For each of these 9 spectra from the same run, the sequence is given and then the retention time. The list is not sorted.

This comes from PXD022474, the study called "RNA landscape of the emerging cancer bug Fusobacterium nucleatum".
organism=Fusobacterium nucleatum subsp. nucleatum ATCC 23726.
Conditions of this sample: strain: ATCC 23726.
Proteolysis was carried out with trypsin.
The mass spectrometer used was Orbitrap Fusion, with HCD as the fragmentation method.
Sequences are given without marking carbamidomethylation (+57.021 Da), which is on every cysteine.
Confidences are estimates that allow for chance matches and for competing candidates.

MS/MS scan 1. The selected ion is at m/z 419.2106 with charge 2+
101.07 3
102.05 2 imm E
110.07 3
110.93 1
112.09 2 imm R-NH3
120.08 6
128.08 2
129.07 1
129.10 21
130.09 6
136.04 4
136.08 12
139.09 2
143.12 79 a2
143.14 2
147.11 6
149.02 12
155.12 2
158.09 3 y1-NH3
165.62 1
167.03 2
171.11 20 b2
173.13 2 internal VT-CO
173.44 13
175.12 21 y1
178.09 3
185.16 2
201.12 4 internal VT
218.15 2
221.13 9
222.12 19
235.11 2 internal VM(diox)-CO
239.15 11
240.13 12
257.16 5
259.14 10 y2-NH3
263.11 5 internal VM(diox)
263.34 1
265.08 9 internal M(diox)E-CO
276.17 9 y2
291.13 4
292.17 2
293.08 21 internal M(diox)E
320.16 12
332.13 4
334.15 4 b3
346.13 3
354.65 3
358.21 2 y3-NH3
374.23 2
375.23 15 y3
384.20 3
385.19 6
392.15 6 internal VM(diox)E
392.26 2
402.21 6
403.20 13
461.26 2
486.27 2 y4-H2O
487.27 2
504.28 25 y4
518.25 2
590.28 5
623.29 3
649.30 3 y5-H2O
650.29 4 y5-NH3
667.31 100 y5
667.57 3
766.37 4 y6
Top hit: AVM(diox)EVTR, probable
RT (min): 17.2

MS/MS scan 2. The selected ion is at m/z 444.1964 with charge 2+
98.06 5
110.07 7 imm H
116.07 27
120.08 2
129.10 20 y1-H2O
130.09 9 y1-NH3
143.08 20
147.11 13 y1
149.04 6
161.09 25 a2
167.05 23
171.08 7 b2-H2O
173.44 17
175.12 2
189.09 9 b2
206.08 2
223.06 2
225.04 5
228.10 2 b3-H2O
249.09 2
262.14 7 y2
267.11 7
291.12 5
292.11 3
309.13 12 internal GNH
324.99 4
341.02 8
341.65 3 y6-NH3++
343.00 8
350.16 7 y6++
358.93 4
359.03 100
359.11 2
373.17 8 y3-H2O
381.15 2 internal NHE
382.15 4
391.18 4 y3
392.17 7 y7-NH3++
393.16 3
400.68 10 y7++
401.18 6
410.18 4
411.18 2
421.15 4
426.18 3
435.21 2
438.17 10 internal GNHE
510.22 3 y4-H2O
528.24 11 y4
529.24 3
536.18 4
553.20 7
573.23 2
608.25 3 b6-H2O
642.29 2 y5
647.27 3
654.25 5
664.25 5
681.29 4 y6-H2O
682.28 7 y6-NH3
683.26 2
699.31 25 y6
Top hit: STGNHEDK, confident
RT (min): 13.9

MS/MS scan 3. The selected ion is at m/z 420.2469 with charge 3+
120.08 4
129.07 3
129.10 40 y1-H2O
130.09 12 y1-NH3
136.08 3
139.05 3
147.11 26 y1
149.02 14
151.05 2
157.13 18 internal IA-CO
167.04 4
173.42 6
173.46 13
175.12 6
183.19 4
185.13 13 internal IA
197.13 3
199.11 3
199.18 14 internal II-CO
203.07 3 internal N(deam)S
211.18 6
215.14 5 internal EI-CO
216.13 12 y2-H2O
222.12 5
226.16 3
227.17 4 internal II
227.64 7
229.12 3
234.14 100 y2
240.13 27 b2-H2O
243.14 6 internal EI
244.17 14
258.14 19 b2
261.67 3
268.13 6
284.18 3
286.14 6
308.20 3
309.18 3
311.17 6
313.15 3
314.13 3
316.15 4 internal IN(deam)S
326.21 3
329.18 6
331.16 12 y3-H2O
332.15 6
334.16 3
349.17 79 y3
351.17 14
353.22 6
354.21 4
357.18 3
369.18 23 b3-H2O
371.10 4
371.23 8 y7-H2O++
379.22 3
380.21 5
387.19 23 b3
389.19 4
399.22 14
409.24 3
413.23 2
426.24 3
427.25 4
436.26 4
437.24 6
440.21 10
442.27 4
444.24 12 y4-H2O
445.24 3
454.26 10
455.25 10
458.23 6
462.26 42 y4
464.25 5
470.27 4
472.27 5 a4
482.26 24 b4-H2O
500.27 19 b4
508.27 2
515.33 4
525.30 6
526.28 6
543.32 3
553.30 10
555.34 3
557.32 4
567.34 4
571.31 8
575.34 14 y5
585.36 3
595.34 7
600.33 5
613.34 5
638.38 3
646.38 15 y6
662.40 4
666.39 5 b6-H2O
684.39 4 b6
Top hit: EKEIIALIN(deam)SK, confident
RT (min): 27.2

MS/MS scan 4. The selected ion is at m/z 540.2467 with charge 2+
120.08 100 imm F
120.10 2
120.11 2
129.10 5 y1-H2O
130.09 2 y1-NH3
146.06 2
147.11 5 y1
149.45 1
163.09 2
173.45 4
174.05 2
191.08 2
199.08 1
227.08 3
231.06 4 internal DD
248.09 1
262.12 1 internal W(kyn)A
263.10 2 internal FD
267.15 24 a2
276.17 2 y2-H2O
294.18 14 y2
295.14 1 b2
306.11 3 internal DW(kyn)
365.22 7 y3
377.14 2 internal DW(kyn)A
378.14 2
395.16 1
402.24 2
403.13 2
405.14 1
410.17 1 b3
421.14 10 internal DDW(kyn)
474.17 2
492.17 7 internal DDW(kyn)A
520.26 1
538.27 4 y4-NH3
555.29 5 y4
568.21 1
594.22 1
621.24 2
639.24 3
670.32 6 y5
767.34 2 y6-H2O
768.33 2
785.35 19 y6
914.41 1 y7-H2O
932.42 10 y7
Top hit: FFDDW(kyn)AFK, probable
RT (min): 33.2

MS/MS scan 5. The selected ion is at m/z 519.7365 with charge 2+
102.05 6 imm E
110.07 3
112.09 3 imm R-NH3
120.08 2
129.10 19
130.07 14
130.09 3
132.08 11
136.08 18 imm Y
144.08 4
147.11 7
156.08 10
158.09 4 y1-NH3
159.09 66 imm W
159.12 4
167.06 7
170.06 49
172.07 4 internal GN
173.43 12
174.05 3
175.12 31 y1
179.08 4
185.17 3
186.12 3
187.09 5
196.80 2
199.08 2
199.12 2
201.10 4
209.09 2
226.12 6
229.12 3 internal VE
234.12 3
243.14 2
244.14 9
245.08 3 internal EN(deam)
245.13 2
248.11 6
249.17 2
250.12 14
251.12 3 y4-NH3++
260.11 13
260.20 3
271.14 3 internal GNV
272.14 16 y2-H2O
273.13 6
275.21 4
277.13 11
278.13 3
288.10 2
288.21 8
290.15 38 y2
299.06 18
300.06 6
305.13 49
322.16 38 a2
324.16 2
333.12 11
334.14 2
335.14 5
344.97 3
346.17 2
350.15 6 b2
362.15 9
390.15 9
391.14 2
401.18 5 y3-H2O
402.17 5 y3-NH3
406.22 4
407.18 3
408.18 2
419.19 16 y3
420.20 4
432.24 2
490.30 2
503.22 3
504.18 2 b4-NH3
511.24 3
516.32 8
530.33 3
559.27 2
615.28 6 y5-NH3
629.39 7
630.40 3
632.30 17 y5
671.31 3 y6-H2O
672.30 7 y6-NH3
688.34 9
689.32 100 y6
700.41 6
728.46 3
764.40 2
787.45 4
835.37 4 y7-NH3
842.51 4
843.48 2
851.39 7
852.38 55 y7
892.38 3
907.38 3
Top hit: WYGNVEN(deam)R, confident
RT (min): 23.1

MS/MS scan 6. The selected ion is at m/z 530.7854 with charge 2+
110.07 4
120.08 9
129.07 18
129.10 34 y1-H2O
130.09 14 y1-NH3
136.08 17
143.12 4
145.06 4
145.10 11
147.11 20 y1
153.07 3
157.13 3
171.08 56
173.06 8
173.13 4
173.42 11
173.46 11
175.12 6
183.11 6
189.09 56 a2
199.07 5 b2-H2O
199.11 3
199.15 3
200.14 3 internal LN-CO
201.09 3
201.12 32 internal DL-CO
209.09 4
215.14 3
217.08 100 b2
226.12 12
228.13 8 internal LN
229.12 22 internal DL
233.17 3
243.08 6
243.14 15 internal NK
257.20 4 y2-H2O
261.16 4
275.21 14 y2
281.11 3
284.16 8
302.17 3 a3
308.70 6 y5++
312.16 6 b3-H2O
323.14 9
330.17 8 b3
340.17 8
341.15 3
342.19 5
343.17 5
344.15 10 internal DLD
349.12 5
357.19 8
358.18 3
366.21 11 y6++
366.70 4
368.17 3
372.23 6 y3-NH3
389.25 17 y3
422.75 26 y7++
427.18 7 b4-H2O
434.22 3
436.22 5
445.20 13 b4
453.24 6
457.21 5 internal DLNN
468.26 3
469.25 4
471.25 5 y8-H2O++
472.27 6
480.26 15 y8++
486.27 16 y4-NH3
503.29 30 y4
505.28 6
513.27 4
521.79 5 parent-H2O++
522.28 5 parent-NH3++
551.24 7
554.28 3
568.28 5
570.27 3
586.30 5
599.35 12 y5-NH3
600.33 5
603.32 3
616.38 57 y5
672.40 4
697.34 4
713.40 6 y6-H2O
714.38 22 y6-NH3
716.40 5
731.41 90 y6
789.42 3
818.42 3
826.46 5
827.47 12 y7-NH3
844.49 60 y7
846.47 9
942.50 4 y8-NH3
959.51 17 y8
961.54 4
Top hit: TDLDLNNKK, confident
RT (min): 24.5

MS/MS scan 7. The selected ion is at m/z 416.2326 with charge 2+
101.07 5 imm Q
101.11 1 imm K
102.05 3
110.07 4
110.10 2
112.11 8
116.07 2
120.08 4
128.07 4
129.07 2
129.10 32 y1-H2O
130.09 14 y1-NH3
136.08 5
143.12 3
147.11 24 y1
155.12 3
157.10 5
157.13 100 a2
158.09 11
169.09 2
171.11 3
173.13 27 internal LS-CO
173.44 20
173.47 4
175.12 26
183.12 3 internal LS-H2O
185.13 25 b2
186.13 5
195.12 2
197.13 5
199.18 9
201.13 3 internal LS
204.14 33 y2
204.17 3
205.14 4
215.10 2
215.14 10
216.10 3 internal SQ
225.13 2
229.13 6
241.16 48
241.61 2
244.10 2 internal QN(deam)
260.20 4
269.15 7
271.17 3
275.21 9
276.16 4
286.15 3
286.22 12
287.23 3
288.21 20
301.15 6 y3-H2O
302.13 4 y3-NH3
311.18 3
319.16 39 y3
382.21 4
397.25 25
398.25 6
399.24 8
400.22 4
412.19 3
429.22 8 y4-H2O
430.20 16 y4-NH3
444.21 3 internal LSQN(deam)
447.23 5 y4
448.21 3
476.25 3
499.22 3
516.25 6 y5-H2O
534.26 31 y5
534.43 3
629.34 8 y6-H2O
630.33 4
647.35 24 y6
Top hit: AILSQN(deam)GK, confident
RT (min): 19.9

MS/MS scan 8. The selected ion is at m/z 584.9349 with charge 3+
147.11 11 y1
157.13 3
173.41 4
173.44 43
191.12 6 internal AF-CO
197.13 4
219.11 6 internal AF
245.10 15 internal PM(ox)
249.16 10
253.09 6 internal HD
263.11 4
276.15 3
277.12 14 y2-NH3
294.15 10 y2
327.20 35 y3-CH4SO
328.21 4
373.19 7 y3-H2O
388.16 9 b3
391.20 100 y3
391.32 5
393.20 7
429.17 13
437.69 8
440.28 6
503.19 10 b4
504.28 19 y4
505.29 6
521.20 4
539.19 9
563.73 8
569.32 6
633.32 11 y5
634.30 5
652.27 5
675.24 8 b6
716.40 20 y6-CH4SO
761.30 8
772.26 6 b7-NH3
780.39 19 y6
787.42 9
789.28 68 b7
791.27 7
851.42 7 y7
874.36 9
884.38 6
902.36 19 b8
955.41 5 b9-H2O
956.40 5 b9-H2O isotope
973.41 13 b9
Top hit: SYHDN(deam)GNLAFEIPM(ox)K, probable
RT (min): 27.3

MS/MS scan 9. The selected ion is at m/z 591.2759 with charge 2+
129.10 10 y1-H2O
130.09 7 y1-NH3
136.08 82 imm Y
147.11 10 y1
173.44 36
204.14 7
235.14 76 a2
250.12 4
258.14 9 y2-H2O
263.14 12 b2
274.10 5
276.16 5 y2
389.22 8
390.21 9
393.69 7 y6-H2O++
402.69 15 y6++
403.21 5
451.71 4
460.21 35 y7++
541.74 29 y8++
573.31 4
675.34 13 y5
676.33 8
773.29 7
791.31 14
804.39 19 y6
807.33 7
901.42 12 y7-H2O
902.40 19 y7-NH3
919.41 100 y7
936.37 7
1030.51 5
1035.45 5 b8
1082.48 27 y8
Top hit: VYN(deam)ENREEK, confident
RT (min): 15.1